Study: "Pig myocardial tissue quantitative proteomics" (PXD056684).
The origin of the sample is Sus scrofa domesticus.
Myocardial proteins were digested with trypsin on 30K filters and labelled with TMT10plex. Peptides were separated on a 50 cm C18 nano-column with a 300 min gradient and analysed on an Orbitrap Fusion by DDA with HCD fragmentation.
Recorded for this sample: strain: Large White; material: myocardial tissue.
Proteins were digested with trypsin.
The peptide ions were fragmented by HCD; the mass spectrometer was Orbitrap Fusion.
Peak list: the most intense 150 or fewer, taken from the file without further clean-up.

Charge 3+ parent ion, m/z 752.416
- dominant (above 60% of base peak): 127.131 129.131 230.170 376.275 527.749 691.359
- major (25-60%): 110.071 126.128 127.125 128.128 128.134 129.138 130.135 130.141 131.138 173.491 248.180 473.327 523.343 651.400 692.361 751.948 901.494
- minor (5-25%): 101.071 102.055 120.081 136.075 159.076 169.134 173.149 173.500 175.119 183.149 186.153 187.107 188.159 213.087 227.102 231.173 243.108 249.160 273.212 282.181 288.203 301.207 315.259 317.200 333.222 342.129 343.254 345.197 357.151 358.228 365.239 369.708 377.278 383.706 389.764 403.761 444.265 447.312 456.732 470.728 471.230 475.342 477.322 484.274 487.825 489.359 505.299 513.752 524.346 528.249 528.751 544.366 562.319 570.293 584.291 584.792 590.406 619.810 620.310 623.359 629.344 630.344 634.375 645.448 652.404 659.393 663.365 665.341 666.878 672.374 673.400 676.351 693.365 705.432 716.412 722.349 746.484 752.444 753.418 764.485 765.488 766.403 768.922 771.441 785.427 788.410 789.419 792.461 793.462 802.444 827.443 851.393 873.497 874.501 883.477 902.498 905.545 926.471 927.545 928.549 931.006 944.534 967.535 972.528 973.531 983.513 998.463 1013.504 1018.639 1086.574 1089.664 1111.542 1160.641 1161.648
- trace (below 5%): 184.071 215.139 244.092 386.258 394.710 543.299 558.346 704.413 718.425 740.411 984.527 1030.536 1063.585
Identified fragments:
- 101.071: immonium Q
- 102.055: immonium E
- 120.081: immonium F
- 126.128: tag reporter
- 127.125: tag reporter
- 127.131: tag reporter
- 128.128: tag reporter
- 128.134: tag reporter
- 129.131: tag reporter
- 129.138: tag reporter
- 130.135: tag reporter
- 130.141: tag reporter
- 131.138: tag reporter
- 136.075: immonium Y
- 230.170: whole tag
- 231.173: whole tag iso1
- 282.181: int(PLA)
- 357.151: int(NNQ)
- 358.228: b1
- 376.275: y1
- 377.278: y1 iso1
- 505.299: b2
- 523.343: y2
- 524.346: y2 iso1
- 562.319: b3
- 634.375: y3-NH3
- 651.400: y3
- 652.404: y3 iso1
- 663.365: a4
- 691.359: b4
- 692.361: b4 iso1
- 693.365: b4 iso2
- 764.485: y4
- 765.488: y4 iso1
- 788.410: b5
- 873.497: a6
- 874.501: a6 iso1
- 883.477: b6-H2O
- 901.494: b6
- 902.498: b6 iso1
- 927.545: y5
- 928.549: y5 iso1
- 944.534: a7
- 972.528: b7
- 973.531: b7 iso1
- 1086.574: b8
Peptide matches:
* [TMT6plex]-QFGEPLANNQYLQFK[TMT6plex] (confidence 0.99)
Modified residues: a TMT 6/10/11-plex tag on the N-terminus and a TMT 6/10/11-plex tag on K15
Calculated monoisotopic mass: 2254.2152 Da
Matched intensity: 50%
Protein's organism: Sus scrofa
Neutral mass: 2254.226 Da
Residues the ladder does not order: N9-Q10